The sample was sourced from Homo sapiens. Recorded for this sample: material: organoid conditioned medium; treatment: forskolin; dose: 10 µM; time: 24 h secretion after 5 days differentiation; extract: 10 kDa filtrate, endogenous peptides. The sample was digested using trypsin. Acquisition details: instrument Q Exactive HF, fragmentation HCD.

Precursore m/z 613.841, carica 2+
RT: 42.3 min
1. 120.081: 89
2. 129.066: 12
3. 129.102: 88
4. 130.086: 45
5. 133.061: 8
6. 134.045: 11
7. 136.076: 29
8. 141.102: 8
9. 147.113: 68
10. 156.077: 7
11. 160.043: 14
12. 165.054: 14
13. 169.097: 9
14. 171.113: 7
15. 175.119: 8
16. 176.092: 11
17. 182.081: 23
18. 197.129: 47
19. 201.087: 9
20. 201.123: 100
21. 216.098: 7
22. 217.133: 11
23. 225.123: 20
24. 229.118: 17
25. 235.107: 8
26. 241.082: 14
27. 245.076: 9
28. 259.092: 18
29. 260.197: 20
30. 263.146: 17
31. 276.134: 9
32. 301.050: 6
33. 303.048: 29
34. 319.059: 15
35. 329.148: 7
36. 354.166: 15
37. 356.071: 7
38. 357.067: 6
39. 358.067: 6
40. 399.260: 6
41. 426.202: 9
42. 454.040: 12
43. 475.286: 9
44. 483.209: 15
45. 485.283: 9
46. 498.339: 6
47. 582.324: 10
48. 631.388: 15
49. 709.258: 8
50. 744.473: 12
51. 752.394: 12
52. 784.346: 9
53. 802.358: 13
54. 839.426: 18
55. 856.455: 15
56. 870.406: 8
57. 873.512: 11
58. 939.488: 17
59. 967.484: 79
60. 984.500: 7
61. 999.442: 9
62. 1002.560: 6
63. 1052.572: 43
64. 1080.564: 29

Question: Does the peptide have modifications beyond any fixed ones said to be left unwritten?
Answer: Yes, cyclisation to pyroglutamate on the N-terminus.

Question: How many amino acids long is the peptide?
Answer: Number of residues: 10.

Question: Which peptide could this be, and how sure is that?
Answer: (-17.03)-QIEELRSQIK, probability 0.99

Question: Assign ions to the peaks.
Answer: y1 (147.113); y2 (260.197); y4 (475.286); y5 (631.388); y6 (744.473); y7 (873.512); y8 (1002.560); b2 (225.123); b3 (354.166); b4 (483.209); b6 (752.394); b7 (839.426); b8 (967.484); b9 (1080.564); y1-H2O (129.102); y1-NH3 (130.086); a2 (197.129); a8 (939.488); a9 (1052.572); int. LRSQ (485.283)

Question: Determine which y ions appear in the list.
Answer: y1, y2, y4, y5, y6, y7 and y8.

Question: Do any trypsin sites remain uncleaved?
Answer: 1 missed: after R6.

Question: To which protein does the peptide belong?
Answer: Keratin, type I cytoskeletal 20 (KRT20, P35900), residues 123 to 132.

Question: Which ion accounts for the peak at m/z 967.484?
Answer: m/z: 967.484 | Ion: b8 | Description: the first 8 residues (QIEELRSQ), charge 1+